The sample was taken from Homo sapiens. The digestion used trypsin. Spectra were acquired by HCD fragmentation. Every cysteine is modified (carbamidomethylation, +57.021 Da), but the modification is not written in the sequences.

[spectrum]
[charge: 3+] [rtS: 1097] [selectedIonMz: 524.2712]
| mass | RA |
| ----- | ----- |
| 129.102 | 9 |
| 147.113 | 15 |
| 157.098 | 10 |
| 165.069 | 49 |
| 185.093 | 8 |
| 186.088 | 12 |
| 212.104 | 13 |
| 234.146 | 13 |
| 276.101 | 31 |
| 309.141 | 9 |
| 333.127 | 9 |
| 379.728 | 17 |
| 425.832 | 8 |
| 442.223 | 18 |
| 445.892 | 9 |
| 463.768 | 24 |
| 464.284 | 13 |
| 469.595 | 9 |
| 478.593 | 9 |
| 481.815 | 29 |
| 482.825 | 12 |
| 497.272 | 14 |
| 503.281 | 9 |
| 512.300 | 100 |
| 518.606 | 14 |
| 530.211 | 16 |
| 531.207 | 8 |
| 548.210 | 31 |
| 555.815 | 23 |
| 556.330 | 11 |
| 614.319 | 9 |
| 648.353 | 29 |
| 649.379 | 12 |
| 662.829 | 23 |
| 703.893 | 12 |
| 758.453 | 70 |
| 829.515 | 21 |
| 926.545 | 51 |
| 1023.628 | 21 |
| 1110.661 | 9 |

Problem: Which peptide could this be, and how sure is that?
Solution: M[+15.9949]QGQSPPAPTRGISK
Est. probability: 99%

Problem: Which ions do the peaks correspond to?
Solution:
y1-H2O 129.102
y1 147.113
int. SP-CO 157.098
int. SP 185.093
int. QG 186.088
b2-CH4SO 212.104
y2 234.146
b2 276.101
b3 333.127
y7^2 379.728
y9^2 463.768
y10^2 512.300
parent-NH3^3 518.606
b5-H2O 530.211
b5 548.210
y11^2 555.815
y13^2 648.353
y7 758.453
y9 926.545